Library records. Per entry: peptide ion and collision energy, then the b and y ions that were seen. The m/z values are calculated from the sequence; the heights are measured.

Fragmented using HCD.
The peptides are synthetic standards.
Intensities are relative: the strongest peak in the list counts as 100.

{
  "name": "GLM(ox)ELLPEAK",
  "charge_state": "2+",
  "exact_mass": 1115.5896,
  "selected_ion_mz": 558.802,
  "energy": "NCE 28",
  "msms": [[147.113, 5, "y1"], [171.113, 17, "b2"], [218.150, 22, "y2"], [318.148, 21, "b3"], [347.193, 3, "y3"], [444.245, 100, "y4"], [447.191, 13, "b4"], [473.749, 71, "y8²⁺"], [530.291, 5, "y9²⁺"], [557.329, 49, "y5"], [560.275, 16, "b5"], [670.413, 33, "y6"], [673.359, 9, "b6"], [799.456, 51, "y7"], [946.491, 21, "y8"]]
}

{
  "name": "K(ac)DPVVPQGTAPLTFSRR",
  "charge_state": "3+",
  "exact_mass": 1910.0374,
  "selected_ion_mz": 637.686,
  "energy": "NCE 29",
  "msms": [[175.119, 1, "y1"], [286.140, 17, "b2"], [383.193, 1, "b3"], [482.261, 5, "b4"], [553.309, 2, "y10²⁺"], [581.329, 4, "b5"], [617.339, 2, "y11²⁺"], [665.865, 84, "y12²⁺"], [666.368, 31, "y5"], [715.399, 25, "y13²⁺"], [764.933, 5, "y14²⁺"], [813.460, 100, "y15²⁺"], [870.973, 7, "y16²⁺"]]
}

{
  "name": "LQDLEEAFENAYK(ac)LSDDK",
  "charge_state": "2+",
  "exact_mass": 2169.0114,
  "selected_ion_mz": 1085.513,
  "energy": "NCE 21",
  "msms": [[242.150, 28, "b2"], [262.140, 10, "y2"], [357.177, 27, "b3"], [377.167, 25, "y3"], [464.199, 97, "y4"], [470.261, 12, "b4"], [577.283, 67, "y5"], [599.304, 26, "b5"], [728.346, 32, "b6"], [747.388, 56, "y6"], [799.383, 42, "b7"], [910.452, 42, "y7"], [946.452, 33, "b8"], [981.489, 29, "y8"], [1075.494, 29, "b9"], [1095.532, 58, "y9"], [1224.574, 79, "y10"], [1260.574, 31, "b11"], [1371.643, 100, "y11"], [1423.638, 22, "b12"], [1442.680, 52, "y12"], [1571.722, 60, "y13"], [1593.743, 13, "b13"], [1700.765, 27, "y14"], [1706.827, 12, "b14"]]
}

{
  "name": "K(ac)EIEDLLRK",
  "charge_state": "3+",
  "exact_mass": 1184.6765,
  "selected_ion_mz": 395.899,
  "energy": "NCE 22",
  "msms": [[147.113, 5, "y1"], [208.653, 6, "y3²⁺"], [265.195, 100, "y4²⁺"], [300.155, 26, "b2"], [303.214, 9, "y2"], [322.708, 16, "y5²⁺"], [387.229, 8, "y6²⁺"], [413.239, 18, "b3"], [416.298, 37, "y3"], [443.771, 74, "y7²⁺"], [508.293, 47, "y8²⁺"], [520.293, 8, "b8²⁺"], [529.382, 10, "y4"], [542.282, 11, "b4"], [644.409, 14, "y5"], [657.309, 41, "b5"], [770.393, 2, "b6"], [773.452, 8, "y6"]]
}

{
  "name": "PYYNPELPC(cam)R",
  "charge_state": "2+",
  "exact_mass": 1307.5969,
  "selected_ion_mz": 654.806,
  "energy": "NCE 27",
  "msms": [[175.119, 2, "y1"], [261.123, 50, "b2"], [386.195, 9, "y6²⁺"], [424.187, 22, "b3"], [432.202, 24, "y3"], [443.216, 2, "y7²⁺"], [538.230, 29, "b4"], [545.286, 11, "y4"], [606.279, 1, "y9²⁺"], [635.282, 1, "b5"], [674.329, 6, "y5"], [764.325, 3, "b6"], [771.382, 100, "y6"], [877.409, 4, "b7"], [885.425, 39, "y7"], [1048.488, 57, "y8"], [1211.551, 12, "y9"]]
}

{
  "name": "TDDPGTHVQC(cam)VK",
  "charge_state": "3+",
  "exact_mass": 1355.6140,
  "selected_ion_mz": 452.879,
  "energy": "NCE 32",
  "msms": [[147.113, 9, "y1"], [217.082, 19, "b2"], [246.181, 3, "y2"], [332.109, 6, "b3"], [385.703, 10, "y6²⁺"], [406.212, 7, "y3"], [436.226, 6, "y7²⁺"], [464.737, 12, "y8²⁺"], [513.263, 100, "y9²⁺"], [534.270, 10, "y4"], [570.777, 4, "y10²⁺"], [628.290, 3, "y11²⁺"], [633.339, 14, "y5"], [770.398, 11, "y6"], [871.445, 3, "y7"], [928.467, 7, "y8"], [1025.520, 2, "y9"]]
}

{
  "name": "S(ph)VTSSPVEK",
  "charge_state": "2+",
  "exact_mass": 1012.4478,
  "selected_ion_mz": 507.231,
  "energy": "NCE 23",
  "msms": [[147.113, 11, "y1"], [267.074, 30, "b2"], [276.155, 6, "y2"], [368.122, 20, "b3"], [374.198, 7, "y7²⁺"], [455.154, 1, "b4"], [472.277, 14, "y4"], [559.309, 23, "y5"], [646.341, 48, "y6"], [747.388, 100, "y7"], [867.350, 1, "b8"]]
}